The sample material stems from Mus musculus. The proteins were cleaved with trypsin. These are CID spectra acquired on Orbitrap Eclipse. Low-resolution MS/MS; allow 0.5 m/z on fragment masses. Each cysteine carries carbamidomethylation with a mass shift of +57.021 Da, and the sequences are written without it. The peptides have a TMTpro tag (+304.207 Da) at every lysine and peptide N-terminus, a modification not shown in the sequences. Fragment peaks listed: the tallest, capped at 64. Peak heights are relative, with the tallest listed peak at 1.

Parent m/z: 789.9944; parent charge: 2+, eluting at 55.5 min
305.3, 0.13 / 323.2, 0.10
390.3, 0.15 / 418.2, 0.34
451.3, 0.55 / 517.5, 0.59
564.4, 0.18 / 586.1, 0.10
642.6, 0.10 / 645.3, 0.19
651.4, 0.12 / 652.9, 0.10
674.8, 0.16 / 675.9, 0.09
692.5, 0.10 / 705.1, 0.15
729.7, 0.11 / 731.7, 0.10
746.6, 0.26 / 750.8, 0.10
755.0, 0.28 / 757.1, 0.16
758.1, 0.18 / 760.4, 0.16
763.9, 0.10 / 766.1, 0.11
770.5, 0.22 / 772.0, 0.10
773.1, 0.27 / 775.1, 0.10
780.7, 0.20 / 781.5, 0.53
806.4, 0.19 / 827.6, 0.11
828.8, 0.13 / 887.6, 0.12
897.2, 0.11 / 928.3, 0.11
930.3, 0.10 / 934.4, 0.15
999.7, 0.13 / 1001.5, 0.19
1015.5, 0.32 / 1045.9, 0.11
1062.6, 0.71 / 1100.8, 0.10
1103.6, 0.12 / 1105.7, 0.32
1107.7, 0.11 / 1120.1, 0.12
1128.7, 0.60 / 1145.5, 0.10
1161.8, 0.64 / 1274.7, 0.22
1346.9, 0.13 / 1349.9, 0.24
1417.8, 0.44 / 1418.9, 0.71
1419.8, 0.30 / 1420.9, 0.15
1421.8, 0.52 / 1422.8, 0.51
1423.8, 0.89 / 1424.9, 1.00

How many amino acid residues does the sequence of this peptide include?
Residues: 8.

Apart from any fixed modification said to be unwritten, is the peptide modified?
No modification to report.

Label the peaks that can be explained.
451.3: y1+; 564.4: y2+; 692.5: y3+; 806.4: y4+; 934.4: y5+; 1062.6: y6+; 1161.8: y7+; 418.2: b1+; 517.5: b2+; 645.3: b3+; 887.6: b5+; 1015.5: b6+; 1128.7: b7+; 390.3: a1+

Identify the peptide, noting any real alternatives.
{"LVQQNQLK": "99%"}

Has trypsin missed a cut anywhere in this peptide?
No missed cleavages.